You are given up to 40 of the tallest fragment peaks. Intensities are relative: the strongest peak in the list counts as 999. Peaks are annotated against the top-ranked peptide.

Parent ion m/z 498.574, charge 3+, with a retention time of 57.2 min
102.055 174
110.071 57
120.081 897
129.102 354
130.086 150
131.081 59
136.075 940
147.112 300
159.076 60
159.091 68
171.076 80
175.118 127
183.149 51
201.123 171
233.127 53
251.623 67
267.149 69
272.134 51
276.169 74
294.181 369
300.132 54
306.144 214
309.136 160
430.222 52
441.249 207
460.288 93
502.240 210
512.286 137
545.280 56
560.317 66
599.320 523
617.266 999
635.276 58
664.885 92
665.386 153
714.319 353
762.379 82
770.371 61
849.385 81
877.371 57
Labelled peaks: 147.112 [y1]; 294.181 [y2]; 441.249 [y3]; 512.286 [y4]; 599.320 [y5]; 762.379 [y6]; 430.222 [y7++]; 635.276 [b5]; 129.102 [y1-H2O]; 130.086 [y1-NH3]; 276.169 [y2-H2O]; 502.240 [b4-H2O]; 251.623 [b4-H2O++]; 617.266 [b5-H2O]; 309.136 [b5-H2O++]; 714.319 [b6-H2O]; 102.055 [a1]; 131.081 [internal SA-CO]; 159.076 [internal SA]; 272.134 [internal RD]; 306.144 [internal SAF]; 120.081 [immonium F]; 136.075 [immonium Y]
Peptide matches:
1. ESFRDPYSAFFK (99%)
Chemical formula: C71H96N16O20; Calculated mass: 1492.6987 Da; Bonds covered: 7 of 11; Source protein: EF-hand calcium-binding domain-containing protein 6 (EFCAB6, Q5THR3); Protein's organism: Homo sapiens; Precursor neutral mass: 1492.700 Da; Residues whose order the peaks leave open: E1-D5

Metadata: Organism of origin: Homo sapiens. The sample: material: ejaculated spermatozoa. Protein cleavage by trypsin. These are HCD spectra.